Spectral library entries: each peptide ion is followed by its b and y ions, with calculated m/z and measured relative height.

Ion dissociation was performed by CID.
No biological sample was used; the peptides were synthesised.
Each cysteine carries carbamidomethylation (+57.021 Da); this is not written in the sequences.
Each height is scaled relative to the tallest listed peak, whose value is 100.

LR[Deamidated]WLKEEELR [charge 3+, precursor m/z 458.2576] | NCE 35
175.119  1 y1
271.176  6 b2
288.203  5 y2
402.217  5 y6++
414.242  1 b6++
417.246  2 y3
543.285  3 b8++
546.288  2 y4
551.798  100 y8++
570.340  1 b4
630.341  5 y9++
675.331  4 y5

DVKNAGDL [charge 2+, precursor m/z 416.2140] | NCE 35
132.102  6 y1
215.103  33 b2
229.124  4 b4++
247.129  4 y2
304.150  4 y3
343.198  2 b3
350.667  6 b7++
358.701  2 y7++
375.187  3 y4
457.241  1 b4
489.230  4 y5
528.278  6 b5
585.299  5 b6
617.325  100 y6
700.326  32 b7

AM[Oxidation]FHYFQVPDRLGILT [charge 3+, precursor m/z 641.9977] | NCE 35
233.150  3 y2
442.764  36 y8++
471.202  13 b7++
492.298  2 y9++
520.737  51 b8++
569.263  2 b9++
629.861  4 y11++
704.827  2 b11++
761.369  4 b12++
789.880  8 b13++
813.339  1 b6
846.422  92 b14++
884.520  40 y8
902.964  100 b15++
941.397  12 b7
983.588  1 y9
1040.466  16 b8

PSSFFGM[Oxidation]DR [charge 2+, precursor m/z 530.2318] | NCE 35
175.119  8 y1
185.092  19 b2
272.124  11 b3
290.146  4 y2
321.139  5 y5++
394.673  3 y6++
419.193  17 b4
437.181  6 y3
438.189  5 y7++
481.705  2 y8++
494.203  86 y4
566.261  17 b5
623.282  2 b6
641.271  92 y5
770.318  1 b7
788.340  39 y6
875.372  100 y7
885.345  18 b8
962.404  45 y8

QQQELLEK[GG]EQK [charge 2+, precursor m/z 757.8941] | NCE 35
257.124  5 b2
275.171  5 y2
385.183  2 b3
404.214  7 y3
444.743  1 y6++
501.285  1 y7++
514.226  1 b4
556.291  2 b8++
565.806  1 y8++
620.812  8 b9++
627.310  5 b5
629.836  11 y9++
646.352  34 y4
684.841  8 b10++
693.865  4 y10++
740.394  100 b6
775.394  43 y5
869.436  6 b7
888.479  38 y6
1001.563  14 y7
1111.574  5 b8
1130.605  10 y8
1240.617  3 b9
1258.664  12 y9
1368.675  2 b10

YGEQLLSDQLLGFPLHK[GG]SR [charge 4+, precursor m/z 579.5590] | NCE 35
262.151  2 y2
321.178  5 y4++
350.135  2 b3
390.224  17 y9+++
426.246  17 y6++
427.919  6 y10+++
470.605  3 y11+++
478.193  4 b4
499.780  16 y7++
504.289  6 y3
508.948  6 y12+++
528.291  100 y8++
537.958  27 y13+++
584.833  4 y9++
591.277  10 b5
613.348  2 y15+++
641.348  39 y4
656.034  2 y16+++
699.048  1 y17+++
704.361  21 b6
705.404  15 y11++
718.055  2 y18+++
754.432  4 y5
762.918  6 y12++
791.393  3 b7
806.434  12 y13++
851.485  6 y6
862.976  1 y14++
906.420  1 b8
1034.479  18 b9
1147.563  12 b10

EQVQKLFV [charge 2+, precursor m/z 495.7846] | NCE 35
258.108  24 b2
265.155  100 y2
357.177  7 b3
363.711  14 b6++
367.234  21 y6++
378.239  14 y3
431.263  5 y7++
437.245  86 b7++
485.235  7 b4
506.334  62 y4
613.330  5 b5
634.392  55 y5
726.414  31 b6
733.461  38 y6
873.483  29 b7